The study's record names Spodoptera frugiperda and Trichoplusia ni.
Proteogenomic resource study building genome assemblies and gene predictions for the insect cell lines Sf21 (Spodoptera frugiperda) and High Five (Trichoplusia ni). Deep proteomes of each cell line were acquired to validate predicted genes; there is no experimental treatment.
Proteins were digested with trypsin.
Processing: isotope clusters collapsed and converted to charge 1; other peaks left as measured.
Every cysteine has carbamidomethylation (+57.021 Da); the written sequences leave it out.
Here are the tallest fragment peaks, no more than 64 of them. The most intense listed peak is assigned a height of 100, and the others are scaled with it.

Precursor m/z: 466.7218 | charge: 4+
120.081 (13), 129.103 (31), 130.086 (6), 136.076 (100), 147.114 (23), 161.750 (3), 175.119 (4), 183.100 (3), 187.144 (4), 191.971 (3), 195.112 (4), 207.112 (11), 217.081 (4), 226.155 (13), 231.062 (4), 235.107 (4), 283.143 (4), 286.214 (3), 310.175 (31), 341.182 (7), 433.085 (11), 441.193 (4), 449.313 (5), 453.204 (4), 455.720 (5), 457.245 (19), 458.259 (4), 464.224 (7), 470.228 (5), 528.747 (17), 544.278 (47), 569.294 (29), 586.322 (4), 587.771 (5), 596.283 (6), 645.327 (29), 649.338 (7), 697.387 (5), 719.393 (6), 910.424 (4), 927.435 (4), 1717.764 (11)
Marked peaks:
| m/z | ion |
|---|---|
| 147.114 | y1 +K |
| 310.175 | y2 +Y |
| 457.245 | y3 +F |
| 544.278 | y4 +S |
| 645.327 | y5 +T |
| 226.155 | b2 +KP |
| 341.182 | b3 +N(deam) |
| 470.228 | b4 +E |
| 569.294 | b5 +V |
| 697.387 | b6 +K |
| 927.435 | b8 +DD |
| 464.224 | b8²⁺ |
| 528.747 | b9²⁺ +E |
| 1717.764 | b14 |
| 129.103 | y1-H2O |
| 130.086 | y1-NH3 |
| 453.204 | b4-NH3 |
| 910.424 | b8-NH3 |
| 207.112 | internal SF-CO |
| 231.062 | internal DD |
| 235.107 | internal SF |
| 120.081 | imm. F |
| 136.076 | imm. Y |
Plausible peptides:
1) KPN(deam)EVKDDEYTSFYK | very strong, 98%
Calculated monoisotopic mass: 1862.8574 Da
Precursor mass error: +0.4 ppm
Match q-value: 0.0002
Taxon: Trichoplusia ni
Measured neutral mass: 1862.858 Da